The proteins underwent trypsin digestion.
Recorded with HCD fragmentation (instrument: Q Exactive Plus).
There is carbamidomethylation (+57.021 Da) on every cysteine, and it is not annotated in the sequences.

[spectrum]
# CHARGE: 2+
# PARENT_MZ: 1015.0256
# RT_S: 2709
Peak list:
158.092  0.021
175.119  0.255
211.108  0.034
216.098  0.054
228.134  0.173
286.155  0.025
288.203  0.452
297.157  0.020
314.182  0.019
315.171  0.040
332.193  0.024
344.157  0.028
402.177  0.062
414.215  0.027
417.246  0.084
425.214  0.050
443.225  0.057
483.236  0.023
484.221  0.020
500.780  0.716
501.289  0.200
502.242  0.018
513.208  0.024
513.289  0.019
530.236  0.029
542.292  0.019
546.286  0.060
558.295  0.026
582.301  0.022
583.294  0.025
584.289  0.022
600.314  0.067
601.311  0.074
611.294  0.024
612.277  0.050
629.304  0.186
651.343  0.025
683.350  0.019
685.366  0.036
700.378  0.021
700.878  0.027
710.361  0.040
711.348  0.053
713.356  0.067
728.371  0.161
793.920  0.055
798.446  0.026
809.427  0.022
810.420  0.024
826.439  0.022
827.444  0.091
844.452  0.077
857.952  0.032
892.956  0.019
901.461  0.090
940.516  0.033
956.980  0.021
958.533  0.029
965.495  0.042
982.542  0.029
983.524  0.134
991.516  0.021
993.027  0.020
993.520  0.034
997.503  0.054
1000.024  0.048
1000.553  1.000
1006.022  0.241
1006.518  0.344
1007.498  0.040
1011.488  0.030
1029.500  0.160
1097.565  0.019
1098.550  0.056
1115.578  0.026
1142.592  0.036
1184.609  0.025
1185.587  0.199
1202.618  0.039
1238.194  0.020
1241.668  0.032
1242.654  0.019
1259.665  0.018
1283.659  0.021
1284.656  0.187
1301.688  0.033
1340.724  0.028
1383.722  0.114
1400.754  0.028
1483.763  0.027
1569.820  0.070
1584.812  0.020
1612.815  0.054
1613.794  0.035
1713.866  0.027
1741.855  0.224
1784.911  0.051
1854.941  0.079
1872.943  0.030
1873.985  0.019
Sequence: VQSQWVVSDGQLREELR
P(correct): 99%
Alternatives: none found
PTMs: none; Formula: C87H141N27O29; Precursor error: -1.1 ppm; Residues whose order the peaks leave open: G10-R13
What each peak is: 158.092 (y1-NH3), 175.119 (y1), 211.108 (b2-NH3), 216.098 (int QS), 228.134 (b2), 286.155 (int WV), 288.203 (y2), 297.157 (b3-H2O), 315.171 (b3), 344.157 (int QSQ), 402.177 (int SQW), 414.215 (int QWV), 417.246 (y3), 425.214 (b4-H2O), 443.225 (b4), 500.780 (y8(2+)), 530.236 (int QSQW), 546.286 (y4), 558.295 (y9(2+)), 601.311 (a5), 611.294 (b5-H2O), 612.277 (b5-NH3), 629.304 (b5), 651.343 (y11(2+)), 685.366 (y5-NH3), 700.378 (a6), 700.878 (y12(2+)), 710.361 (b6-H2O), 711.348 (b6-NH3), 728.371 (b6), 793.920 (y13(2+)), 798.446 (y6-NH3), 809.427 (b7-H2O), 810.420 (b7-NH3), 827.444 (b7), 857.952 (y14(2+)), 892.956 (y15-NH3(2+)), 901.461 (y15(2+)), 956.980 (y16-NH3(2+)), 965.495 (y16(2+)), 982.542 (y8-H2O), 983.524 (y8-NH3), 1000.553 (y8), 1006.022 (p-H2O(2+)), 1006.518 (p-NH3(2+)), 1011.488 (b9-H2O), 1029.500 (b9), 1097.565 (y9-H2O), 1098.550 (y9-NH3), 1115.578 (y9), 1184.609 (y10-H2O), 1185.587 (y10-NH3), 1202.618 (y10), 1283.659 (y11-H2O), 1284.656 (y11-NH3), 1301.688 (y11), 1383.722 (y12-NH3), 1400.754 (y12), 1483.763 (b13), 1569.820 (y13-NH3), 1584.812 (a14), 1612.815 (b14), 1713.866 (a15), 1741.855 (b15), 1784.911 (y15-NH3), 1854.941 (b16)